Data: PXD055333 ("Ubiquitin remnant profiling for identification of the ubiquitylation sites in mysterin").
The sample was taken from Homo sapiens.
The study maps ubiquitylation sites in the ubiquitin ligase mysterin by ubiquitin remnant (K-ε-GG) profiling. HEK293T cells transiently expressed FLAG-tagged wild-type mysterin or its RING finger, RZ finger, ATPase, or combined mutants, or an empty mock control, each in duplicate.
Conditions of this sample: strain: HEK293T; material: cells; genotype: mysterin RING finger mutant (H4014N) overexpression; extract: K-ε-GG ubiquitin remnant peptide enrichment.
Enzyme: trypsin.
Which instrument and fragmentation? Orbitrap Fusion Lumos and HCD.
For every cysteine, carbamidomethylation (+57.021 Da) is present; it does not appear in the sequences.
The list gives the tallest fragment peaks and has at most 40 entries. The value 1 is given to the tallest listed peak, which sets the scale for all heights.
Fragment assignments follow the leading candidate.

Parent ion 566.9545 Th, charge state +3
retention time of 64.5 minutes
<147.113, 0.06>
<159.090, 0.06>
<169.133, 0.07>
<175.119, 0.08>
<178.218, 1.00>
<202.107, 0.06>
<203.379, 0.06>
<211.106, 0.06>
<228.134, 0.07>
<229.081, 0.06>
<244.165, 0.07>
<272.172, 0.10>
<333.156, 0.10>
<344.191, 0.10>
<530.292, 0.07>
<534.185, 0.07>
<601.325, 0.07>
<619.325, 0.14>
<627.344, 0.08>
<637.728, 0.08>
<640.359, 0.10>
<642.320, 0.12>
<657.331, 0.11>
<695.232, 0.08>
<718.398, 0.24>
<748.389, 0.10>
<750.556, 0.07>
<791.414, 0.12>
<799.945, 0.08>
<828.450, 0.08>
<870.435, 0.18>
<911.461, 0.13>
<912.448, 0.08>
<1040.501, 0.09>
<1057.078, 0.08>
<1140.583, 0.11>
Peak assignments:
mz,ion
147.113,y1 +K
244.165,y2 +P
911.461,y6
1040.501,y7 +E
228.134,b2 +VQ
211.106,b2-NH3
642.320,b6-NH3
Possible peptides:
- VQGFQVEYK(+114.04)DFPK	secure, 98%
Modifications: a diglycine remnant of ubiquitin on K9
Elemental formula: C79H115N19O23
Monoisotopic mass: 1697.8413 Da
Precursor error: +0.2 ppm
Share of listed intensity explained: 14%
Backbone bonds with an ion: 5 of 12
Protein: Double-stranded RNA-binding protein Staufen homolog 1 (STAU1, O95793)
Location: 499-511
Protein's organism: Homo sapiens
Measured neutral mass: 1697.842 Da
Residues the ladder does not order: V1-Q2, G3-V6, Y8-F11